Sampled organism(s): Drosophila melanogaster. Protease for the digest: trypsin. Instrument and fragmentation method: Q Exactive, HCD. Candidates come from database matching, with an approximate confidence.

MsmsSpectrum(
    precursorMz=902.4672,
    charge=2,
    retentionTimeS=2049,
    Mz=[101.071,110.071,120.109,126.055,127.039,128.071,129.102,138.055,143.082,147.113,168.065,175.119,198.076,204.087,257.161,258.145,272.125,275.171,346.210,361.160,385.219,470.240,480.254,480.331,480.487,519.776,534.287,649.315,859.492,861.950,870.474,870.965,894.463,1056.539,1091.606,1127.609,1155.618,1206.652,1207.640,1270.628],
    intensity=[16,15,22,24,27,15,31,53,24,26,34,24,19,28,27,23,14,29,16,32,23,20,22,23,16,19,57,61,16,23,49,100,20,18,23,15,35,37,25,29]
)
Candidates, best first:
- RVEM[+15.9949]APGVTVVN[+0.9840]STAQK [0.65]
- RVEMAP[+15.9949]GVTVVN[+0.9840]STAQK [0.20]
Same sequence; the site is what is uncertain.
Source protein: Large ribosomal subunit protein uL6 (RpL9, P50882)
Protein's organism: Drosophila melanogaster
Ions assigned, taking the likeliest candidate:
y1 147.11
y2 275.17
y3 346.21
y5 534.29
y6 649.32
b3 385.22
b11 1155.62
y1-H2O 129.10
y2-H2O 257.16
y2-NH3 258.15
b9-H2O²⁺ 470.24
b10-H2O²⁺ 519.78
b12-CH4SO 1206.65
imm Q 101.07